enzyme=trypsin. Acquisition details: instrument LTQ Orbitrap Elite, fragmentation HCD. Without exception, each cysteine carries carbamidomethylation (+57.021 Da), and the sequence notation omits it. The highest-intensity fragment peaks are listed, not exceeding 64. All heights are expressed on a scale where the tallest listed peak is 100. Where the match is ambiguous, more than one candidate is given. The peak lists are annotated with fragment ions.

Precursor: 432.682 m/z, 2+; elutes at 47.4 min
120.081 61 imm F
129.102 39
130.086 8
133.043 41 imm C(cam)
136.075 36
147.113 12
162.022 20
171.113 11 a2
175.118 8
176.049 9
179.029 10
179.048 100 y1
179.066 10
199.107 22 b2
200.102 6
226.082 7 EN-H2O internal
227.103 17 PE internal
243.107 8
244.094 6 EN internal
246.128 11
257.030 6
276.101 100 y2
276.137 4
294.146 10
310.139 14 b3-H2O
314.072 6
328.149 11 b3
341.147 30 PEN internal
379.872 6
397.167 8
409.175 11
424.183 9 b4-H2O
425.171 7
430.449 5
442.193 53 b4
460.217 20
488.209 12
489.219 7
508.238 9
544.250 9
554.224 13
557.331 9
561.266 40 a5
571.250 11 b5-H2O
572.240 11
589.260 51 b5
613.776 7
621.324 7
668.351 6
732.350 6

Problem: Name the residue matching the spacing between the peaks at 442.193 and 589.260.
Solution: The gap is 147.067, which matches phenylalanine (F), residue mass 147.068.

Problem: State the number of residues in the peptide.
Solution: 7 amino acid residues.

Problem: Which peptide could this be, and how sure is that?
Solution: TPENFPC 0.95

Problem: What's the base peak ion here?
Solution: mz=179.048; ion=y1; description=the last residue (C), charge 1+

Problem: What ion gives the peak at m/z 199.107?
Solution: m/z 199.107 is b2: the first 2 residues (TP), charge 1+.

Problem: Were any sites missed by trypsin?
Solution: Missed sites: 0.

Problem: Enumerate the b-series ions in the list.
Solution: b2, b3, b4 and b5.